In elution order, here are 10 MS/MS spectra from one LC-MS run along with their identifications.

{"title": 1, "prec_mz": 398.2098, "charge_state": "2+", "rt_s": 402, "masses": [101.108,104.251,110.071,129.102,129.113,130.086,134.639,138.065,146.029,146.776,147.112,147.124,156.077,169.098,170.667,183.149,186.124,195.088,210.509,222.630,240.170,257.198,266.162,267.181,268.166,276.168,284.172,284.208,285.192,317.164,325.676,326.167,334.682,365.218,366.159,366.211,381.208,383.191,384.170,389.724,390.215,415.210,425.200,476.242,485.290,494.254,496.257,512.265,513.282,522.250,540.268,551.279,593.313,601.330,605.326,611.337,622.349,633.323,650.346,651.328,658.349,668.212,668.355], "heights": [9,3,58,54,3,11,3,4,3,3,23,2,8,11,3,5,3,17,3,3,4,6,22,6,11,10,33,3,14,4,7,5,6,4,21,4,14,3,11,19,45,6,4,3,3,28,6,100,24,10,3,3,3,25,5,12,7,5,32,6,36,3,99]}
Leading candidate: HGPVETR
Certainty: 90%
Also possible: nothing close
Mass error: +1.9 ppm
Organism: Akkermansia muciniphila
Residues whose order the peaks leave open: P3-E5, T6-R7
Fragment matches: H immonium = 110.071; R immonium = 129.113; b2 = 195.088; y2 = 276.168; y5 = 601.330; y6 = 658.349
Looks chimeric with: KGVPMHK [z=2] - y1 = 147.112; b2 = 186.124; y2 = 284.172; b3 = 285.192; y3 = 415.210; y4 = 512.265; b5 = 513.282; y5 = 611.337; b6 = 650.346; y6 = 668.355

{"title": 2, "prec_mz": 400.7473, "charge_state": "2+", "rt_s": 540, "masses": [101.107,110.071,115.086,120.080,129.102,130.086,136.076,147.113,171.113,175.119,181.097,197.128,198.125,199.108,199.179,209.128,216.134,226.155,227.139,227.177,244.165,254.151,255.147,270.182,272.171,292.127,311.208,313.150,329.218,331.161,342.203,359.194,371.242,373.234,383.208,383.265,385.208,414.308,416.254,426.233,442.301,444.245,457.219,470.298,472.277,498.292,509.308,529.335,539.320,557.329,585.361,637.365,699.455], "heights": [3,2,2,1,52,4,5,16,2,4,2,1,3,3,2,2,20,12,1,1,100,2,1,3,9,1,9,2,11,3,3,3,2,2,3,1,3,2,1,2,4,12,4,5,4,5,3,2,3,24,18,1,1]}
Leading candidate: SKLIDPK
Certainty: 99%
Also possible: nothing close
Mass error: -0.4 ppm
Organism: Akkermansia muciniphila
Residues whose order the peaks leave open: S1-K2
Fragment matches: K immonium = 101.107; y1-H2O = 129.102; y1-NH3 = 130.086; y1 = 147.113; b2-H2O = 198.125; b2-NH3 = 199.108; LI-CO internal = 199.179; b2 = 216.134; y2-H2O = 226.155; y2-NH3 = 227.139; LI internal = 227.177; y2 = 244.165; b3-H2O = 311.208; b3 = 329.218; LID internal = 342.203; y3 = 359.194; a4 = 414.308; b4 = 442.301; KLID internal = 470.298; y4 = 472.277; a5 = 529.335; b5-H2O = 539.320; b5 = 557.329; y5 = 585.361

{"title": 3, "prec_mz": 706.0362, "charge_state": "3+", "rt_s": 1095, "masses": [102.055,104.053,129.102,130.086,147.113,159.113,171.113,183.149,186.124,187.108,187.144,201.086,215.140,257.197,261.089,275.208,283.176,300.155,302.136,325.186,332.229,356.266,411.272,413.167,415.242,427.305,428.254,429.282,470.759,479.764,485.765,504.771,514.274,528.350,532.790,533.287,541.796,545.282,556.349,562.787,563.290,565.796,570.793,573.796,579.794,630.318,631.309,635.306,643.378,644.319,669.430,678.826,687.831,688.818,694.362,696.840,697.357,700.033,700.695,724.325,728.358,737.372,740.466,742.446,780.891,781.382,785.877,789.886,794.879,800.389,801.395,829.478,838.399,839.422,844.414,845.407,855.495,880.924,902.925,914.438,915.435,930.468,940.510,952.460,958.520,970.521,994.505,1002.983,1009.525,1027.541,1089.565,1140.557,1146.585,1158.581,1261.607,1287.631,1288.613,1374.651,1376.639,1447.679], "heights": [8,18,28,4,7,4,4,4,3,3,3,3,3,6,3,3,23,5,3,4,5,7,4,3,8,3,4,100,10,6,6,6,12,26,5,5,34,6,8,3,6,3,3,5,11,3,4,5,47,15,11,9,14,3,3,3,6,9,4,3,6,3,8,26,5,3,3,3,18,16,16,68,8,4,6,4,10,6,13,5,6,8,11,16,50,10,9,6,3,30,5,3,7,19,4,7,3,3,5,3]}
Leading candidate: KKVAELADDGMESVDVPGKK
Certainty: 99%
Also possible: nothing close
Mass error: -0.7 ppm
Organism: Akkermansia muciniphila
Residues whose order the peaks leave open: none
Fragment matches: E immonium = 102.055; M immonium = 104.053; b2^2 = 129.102; y1-NH3 = 130.086; y1 = 147.113; SV-CO internal = 159.113; VA internal = 171.113; GK internal = 186.124; SV internal = 187.108; AE internal = 201.086; b2 = 257.197; ME internal = 261.089; y2 = 275.208; PGK internal = 283.176; VAE internal = 300.155; SVD internal = 302.136; y3 = 332.229; b3 = 356.266; y4-H2O = 411.272; y8^2 = 415.242; b4 = 427.305; b8^2 = 428.254; y4 = 429.282; y9-H2O^2 = 470.759; y9^2 = 479.764; b9^2 = 485.765; b10^2 = 514.274; y5 = 528.350; y10^2 = 545.282; b5 = 556.349; b11-H2O^2 = 570.793; y11^2 = 573.796; b11^2 = 579.794; y12^2 = 631.309; b12-H2O^2 = 635.306; y6 = 643.378; b12^2 = 644.319; b6 = 669.430; b13-H2O^2 = 678.826; b13^2 = 687.831; y13^2 = 688.818; precursor-H2O^3 = 700.033; b14-H2O^2 = 728.358; b14^2 = 737.372; b7 = 740.466; y7 = 742.446; y15^2 = 780.891; b15-H2O^2 = 785.877; b15^2 = 794.879; y8 = 829.478; b16^2 = 844.414; y16^2 = 845.407; b8 = 855.495; y17^2 = 880.924; y9-H2O = 940.510; y9 = 958.520; b9 = 970.521; y19^2 = 994.505; b10-H2O = 1009.525; b10 = 1027.541; y10 = 1089.565; y11 = 1146.585; b11 = 1158.581; y12 = 1261.607; b12 = 1287.631; b13 = 1374.651; y13 = 1376.639; y14 = 1447.679

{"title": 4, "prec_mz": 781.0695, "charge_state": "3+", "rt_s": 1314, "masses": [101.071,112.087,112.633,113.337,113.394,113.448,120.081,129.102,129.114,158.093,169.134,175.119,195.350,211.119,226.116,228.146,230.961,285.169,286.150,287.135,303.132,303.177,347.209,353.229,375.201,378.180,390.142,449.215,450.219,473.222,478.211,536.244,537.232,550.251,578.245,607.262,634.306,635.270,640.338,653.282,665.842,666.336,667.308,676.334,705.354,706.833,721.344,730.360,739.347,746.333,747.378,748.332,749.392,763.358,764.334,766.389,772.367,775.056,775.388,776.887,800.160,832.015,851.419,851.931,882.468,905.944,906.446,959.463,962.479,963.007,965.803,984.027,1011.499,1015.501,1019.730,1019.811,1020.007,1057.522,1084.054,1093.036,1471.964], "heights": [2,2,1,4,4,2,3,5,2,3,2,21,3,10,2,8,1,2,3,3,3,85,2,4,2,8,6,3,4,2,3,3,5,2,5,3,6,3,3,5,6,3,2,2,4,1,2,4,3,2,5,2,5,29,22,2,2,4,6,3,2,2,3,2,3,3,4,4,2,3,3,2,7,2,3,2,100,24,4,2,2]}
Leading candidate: ARPVSELEEQGLSREEIDQR
Certainty: 90%
Also possible: nothing close
Mass error: +8.4 ppm
Organism: Akkermansia muciniphila
Residues whose order the peaks leave open: A1-R2, P3-V4, S5-E6, L7-E8, Q10-E16
Fragment matches: Q immonium = 101.071; R-NH3 immonium = 112.087; R immonium = 129.114; y1-NH3 = 158.093; y1 = 175.119; b2-NH3 = 211.119; b2 = 228.146; y2-H2O = 285.169; y2-NH3 = 286.150; y2 = 303.177; RPV internal = 353.229; b6 = 640.338; y11^2 = 665.842; y18^3 = 705.354; y12-H2O^2 = 721.344; y12^2 = 730.360; precursor-H2O^3 = 775.056; precursor-NH3^3 = 775.388; y14^2 = 851.419; b8 = 882.468; b16^2 = 905.944; b16^2 M+1 = 906.446; y16^2 = 959.463; b17^2 = 962.479; b9 = 1011.499; b18^2 = 1020.007; y18^2 = 1057.522; b19^2 = 1084.054

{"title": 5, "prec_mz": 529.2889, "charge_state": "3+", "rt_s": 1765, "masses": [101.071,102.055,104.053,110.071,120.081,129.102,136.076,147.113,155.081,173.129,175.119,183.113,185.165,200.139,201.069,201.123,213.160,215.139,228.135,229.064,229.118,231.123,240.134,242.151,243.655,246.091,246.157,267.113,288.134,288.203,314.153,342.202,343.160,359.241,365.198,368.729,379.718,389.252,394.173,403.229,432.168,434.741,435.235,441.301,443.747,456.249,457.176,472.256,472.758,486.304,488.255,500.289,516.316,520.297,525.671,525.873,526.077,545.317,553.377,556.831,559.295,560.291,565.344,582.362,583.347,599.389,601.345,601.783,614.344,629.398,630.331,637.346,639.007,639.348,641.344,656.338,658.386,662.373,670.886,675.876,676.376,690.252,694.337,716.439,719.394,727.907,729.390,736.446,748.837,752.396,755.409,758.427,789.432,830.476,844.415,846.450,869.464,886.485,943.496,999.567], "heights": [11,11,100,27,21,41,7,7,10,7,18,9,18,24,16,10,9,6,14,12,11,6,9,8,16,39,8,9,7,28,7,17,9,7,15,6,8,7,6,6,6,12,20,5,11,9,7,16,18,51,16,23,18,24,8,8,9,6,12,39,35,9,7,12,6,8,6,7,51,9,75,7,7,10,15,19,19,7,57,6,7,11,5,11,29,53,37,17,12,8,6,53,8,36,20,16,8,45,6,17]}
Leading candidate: MNLDLLQKAANQAR
Certainty: 99%
Also possible: nothing close
Mass error: +2.7 ppm
Organism: Akkermansia muciniphila
Residues whose order the peaks leave open: N11-Q12
Fragment matches: Q immonium = 101.071; M immonium = 104.053; y1 = 175.119; KA internal = 200.139; LD-CO internal = 201.123; NL internal = 228.135; b2-NH3 = 229.064; LD internal = 229.118; LQ internal = 242.151; b2 = 246.091; y2 = 246.157; LDL internal = 342.202; NLD internal = 343.160; y7^2 = 379.718; y8-NH3^2 = 435.235; y8^2 = 443.747; NLDL internal = 456.249; b4-NH3 = 457.176; y4 = 488.255; y9^2 = 500.289; y10^2 = 556.831; y5 = 559.295; y11^2 = 614.344; y6 = 630.331; y12-NH3^2 = 662.373; y12^2 = 670.886; y13-NH3^2 = 719.394; y13^2 = 727.907; y7 = 758.427; y8-NH3 = 869.464; y8 = 886.485; y9 = 999.567
Looks chimeric with: MYHEEMESLVKHIPTIR [z=4] - y2 = 288.203; y3 = 389.252; b3 = 432.168; y4 = 486.304; y5 = 599.389; b5 = 690.252; y6 = 736.446

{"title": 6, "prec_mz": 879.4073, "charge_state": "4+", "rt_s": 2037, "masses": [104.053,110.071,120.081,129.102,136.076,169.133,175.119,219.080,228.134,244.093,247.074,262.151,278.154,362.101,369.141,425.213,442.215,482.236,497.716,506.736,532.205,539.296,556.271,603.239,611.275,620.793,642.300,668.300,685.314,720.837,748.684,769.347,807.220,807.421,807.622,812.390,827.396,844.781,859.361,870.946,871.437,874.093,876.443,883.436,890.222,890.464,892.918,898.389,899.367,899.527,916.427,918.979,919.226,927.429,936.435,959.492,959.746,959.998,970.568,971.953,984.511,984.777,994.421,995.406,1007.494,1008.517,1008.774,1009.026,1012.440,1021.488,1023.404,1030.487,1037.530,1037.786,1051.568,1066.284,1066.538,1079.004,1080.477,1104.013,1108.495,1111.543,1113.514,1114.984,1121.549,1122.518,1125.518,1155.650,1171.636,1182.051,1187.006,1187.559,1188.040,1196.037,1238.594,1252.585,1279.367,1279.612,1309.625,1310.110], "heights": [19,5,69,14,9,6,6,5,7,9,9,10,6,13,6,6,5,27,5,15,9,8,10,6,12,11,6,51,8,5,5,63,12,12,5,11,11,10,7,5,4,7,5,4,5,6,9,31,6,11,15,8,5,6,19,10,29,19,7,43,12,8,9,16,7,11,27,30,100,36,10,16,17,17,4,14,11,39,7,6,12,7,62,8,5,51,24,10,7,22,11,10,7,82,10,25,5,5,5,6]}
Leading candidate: IGRPDASNAEVEEAGRMSAVDSFINETGEGYSR
Certainty: 90%
Also possible: nothing close
Mass error: -1.9 ppm
Organism: Akkermansia muciniphila
Residues whose order the peaks leave open: I1-D5, A6-F23
Fragment matches: M immonium = 104.053; F immonium = 120.081; Y immonium = 136.076; y1 = 175.119; GEG internal = 244.093; y2 = 262.151; y3 = 425.213; y4 = 482.236; y9-H2O^2 = 497.716; b5 = 539.296; y5 = 611.275; y6 = 668.300; y7 = 769.347; y8 = 898.389; b18-NH3^2 = 927.429; y9-H2O = 994.421; y9-NH3 = 995.406; y9 = 1012.440; y10-NH3 = 1108.495; b22-NH3^2 = 1113.514; y10 = 1125.518

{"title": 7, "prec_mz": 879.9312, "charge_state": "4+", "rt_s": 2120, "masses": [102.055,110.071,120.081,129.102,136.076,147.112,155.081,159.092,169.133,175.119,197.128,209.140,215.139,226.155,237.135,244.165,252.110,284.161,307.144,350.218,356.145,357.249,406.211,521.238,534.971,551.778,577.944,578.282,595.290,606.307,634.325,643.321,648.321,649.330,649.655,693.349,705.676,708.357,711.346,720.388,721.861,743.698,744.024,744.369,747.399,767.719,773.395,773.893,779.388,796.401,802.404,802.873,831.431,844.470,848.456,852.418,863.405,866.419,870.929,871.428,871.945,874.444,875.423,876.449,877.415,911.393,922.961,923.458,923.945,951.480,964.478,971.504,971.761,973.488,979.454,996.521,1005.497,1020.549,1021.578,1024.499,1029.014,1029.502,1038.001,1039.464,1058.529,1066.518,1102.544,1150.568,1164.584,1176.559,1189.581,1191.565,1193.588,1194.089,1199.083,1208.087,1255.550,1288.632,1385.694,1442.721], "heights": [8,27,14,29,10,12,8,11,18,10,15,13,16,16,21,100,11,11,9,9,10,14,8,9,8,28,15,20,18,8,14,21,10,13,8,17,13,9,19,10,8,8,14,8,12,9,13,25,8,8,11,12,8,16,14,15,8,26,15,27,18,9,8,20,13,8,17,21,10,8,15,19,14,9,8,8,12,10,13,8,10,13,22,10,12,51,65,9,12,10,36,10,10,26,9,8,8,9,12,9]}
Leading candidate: HVIVHEDDHVHLGDQLTEGPVSPEEILDVCGK
Certainty: 99%
Also possible: nothing close
Mass error: -1.0 ppm
Organism: Akkermansia muciniphila
Residues whose order the peaks leave open: H1-V2, V4-V10, H11-Q15, C30-G31
Fragment matches: E immonium = 102.055; H immonium = 110.071; y1-H2O = 129.102; y1 = 147.112; GP internal = 155.081; PV-CO internal = 169.133; PV internal = 197.128; a2 = 209.140; LT internal = 215.139; b2 = 237.135; PVS internal = 284.161; y3 = 307.144; b3 = 350.218; PEE internal = 356.145; y4 = 406.211; y5 = 521.238; y10^2 = 551.778; b15^3 = 577.944; b15^3 M+1 = 578.282; y11^2 = 595.290; y6 = 634.325; b17^3 = 649.330; y13^2 = 693.349; b19^3 = 711.346; y14^2 = 721.861; b20^3 = 743.698; y7 = 747.399; y22^3 = 779.388; b15^2 = 866.419; precursor-H2O^4 = 875.423; y8 = 876.449; b16^2 = 922.961; b16^2 M+1 = 923.458; b17-H2O^2 = 964.478; b17^2 = 973.488; y9 = 1005.497; b18-H2O^2 = 1029.014; b18-NH3^2 = 1029.502; b18^2 = 1038.001; b19^2 = 1066.518; y10 = 1102.544; b21^2 = 1164.584; y11 = 1189.581; b22-H2O^2 = 1199.083; b22^2 = 1208.087; y12 = 1288.632; y13 = 1385.694; y14 = 1442.721

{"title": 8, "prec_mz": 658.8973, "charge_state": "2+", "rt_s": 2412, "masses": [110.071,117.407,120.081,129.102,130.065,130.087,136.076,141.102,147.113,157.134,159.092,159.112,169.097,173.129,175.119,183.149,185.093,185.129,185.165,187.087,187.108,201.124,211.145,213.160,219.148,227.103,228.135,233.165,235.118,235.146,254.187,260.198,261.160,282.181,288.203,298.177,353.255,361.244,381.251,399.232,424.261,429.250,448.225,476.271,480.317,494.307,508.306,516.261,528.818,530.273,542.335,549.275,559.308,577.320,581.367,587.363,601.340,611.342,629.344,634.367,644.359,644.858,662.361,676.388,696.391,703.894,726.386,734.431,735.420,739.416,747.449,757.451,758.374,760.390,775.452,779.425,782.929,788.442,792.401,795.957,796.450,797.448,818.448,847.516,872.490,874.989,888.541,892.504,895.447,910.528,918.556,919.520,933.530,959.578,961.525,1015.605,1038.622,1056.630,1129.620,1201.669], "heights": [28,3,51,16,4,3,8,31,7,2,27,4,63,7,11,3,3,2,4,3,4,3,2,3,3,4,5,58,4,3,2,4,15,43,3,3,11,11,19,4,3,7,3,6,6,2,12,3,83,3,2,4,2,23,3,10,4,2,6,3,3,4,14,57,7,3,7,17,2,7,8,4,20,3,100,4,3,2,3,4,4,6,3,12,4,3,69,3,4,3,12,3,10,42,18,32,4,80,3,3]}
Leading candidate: FLPALVVTDTLK
Certainty: 99%
Also possible: nothing close
Mass error: +3.7 ppm
Organism: Akkermansia muciniphila
Residues whose order the peaks leave open: F1-L2
Fragment matches: F immonium = 120.081; y1-H2O = 129.102; y1-NH3 = 130.087; PA-CO internal = 141.102; y1 = 147.113; AL-CO internal = 157.134; PA internal = 169.097; VT-CO internal = 173.129; LP-CO internal = 183.149; AL internal = 185.129; LV-CO internal = 185.165; VT internal = 201.124; LP internal = 211.145; LV internal = 213.160; a2 = 233.165; y2 = 260.198; b2 = 261.160; LPA internal = 282.181; y3 = 361.244; PALV internal = 381.251; b4 = 429.250; y4 = 476.271; PALVV internal = 480.317; y10^2 = 528.818; b5 = 542.335; y5-H2O = 559.308; y5 = 577.320; PALVVT internal = 581.367; y6 = 676.388; y7-H2O = 757.451; y7 = 775.452; y8 = 888.541; y9 = 959.578; y10-H2O = 1038.622; y10 = 1056.630

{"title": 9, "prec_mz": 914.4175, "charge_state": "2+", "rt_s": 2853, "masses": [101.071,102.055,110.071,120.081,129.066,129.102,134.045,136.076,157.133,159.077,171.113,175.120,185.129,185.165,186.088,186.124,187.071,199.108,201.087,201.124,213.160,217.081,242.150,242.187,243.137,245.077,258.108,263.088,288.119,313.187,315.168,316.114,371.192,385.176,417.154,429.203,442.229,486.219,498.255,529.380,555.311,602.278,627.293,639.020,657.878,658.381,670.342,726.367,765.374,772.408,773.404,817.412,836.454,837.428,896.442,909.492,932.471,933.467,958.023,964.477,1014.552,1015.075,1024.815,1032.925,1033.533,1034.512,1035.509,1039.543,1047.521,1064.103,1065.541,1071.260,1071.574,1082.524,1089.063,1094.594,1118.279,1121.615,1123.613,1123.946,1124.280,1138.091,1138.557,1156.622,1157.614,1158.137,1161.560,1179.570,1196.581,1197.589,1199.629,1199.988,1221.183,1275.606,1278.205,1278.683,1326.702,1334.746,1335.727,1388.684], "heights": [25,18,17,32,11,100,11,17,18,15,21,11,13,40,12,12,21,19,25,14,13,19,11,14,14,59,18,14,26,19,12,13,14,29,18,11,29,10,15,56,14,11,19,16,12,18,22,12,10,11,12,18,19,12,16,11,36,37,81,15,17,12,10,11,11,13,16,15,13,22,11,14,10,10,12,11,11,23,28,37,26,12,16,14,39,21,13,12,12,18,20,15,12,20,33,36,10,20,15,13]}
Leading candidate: ALQELDFFTNVTDAED
Certainty: 99%
Also possible: nothing close
Mass error: -0.3 ppm
Organism: Akkermansia muciniphila
Residues whose order the peaks leave open: A1-L2, T9-N10, V11-A14
Fragment matches: Q immonium = 101.071; E immonium = 102.055; F immonium = 120.081; y1 = 134.045; a2 = 157.133; b2 = 185.129; y2-H2O = 245.077; y2 = 263.088; b3 = 313.187; y3-H2O = 316.114; b4 = 442.229; b5 = 555.311; b6 = 670.342; b7 = 817.412; b8 = 964.477; b9-H2O = 1047.521; b10-H2O = 1161.560; b10 = 1179.570

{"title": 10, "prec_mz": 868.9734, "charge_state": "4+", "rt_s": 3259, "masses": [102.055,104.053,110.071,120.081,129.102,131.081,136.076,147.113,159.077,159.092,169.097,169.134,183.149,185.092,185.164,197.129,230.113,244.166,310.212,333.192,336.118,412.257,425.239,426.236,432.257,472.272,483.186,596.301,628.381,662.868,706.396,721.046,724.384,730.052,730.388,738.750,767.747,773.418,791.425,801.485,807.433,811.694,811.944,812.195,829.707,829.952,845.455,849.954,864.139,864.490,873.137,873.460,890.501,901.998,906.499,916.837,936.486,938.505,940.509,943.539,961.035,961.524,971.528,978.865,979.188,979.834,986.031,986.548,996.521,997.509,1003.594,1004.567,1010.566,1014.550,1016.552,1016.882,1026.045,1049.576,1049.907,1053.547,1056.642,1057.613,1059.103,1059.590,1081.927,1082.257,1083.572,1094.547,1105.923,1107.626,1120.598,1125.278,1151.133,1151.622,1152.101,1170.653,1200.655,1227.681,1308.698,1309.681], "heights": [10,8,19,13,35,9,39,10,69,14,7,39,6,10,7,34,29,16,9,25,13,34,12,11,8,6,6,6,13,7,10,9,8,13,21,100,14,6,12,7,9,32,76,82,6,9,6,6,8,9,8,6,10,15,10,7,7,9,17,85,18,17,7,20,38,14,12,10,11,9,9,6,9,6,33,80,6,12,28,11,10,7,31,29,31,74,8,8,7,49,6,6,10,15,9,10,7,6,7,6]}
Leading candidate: TGAPVLDAGTHLTDALKLFEQTHLPAFPVVWK
Certainty: 99%
Also possible: nothing close
Mass error: +2.6 ppm
Organism: Akkermansia muciniphila
Residues whose order the peaks leave open: T1-G2, G9-T10, H11-L12, T13-K17, Q21-L24, P25-F27, P28-V29
Fragment matches: E immonium = 102.055; H immonium = 110.071; F immonium = 120.081; y1-H2O = 129.102; a2 = 131.081; y1 = 147.113; b2 = 159.077; W immonium = 159.092; b3 = 230.113; PVL internal = 310.212; y2 = 333.192; PVLD internal = 425.239; b5 = 426.236; y3 = 432.257; y8^2 = 472.272; y5 = 628.381; y29^4 = 811.694; y29^4 M+1 = 811.944; y29^4 M+2 = 812.195; y14^2 = 849.954; y22^3 = 864.139; y15^2 = 906.499; y24^3 = 916.837; y25^3 = 940.509; y8 = 943.539; b19^2 = 961.524; y26^3 = 978.865; b29^3 = 1014.550; y27^3 = 1016.552; y27^3 M+1 = 1016.882; b20^2 = 1026.045; y28^3 = 1049.576; y28^3 M+1 = 1049.907; y29^3 = 1081.927; y29^3 M+1 = 1082.257; y20^2 = 1170.653

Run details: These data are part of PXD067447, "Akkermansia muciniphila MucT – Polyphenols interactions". The sample was obtained from Akkermansia muciniphila ATCC BAA-835. Experimental condition: strain: MucT (ATCC BAA-835); material: cells; medium: basal medium; treatment: vehicle control; time: 21 h. The enzyme used for digestion was trypsin. Fragmentation by HCD; spectra measured on Orbitrap Exploris 480.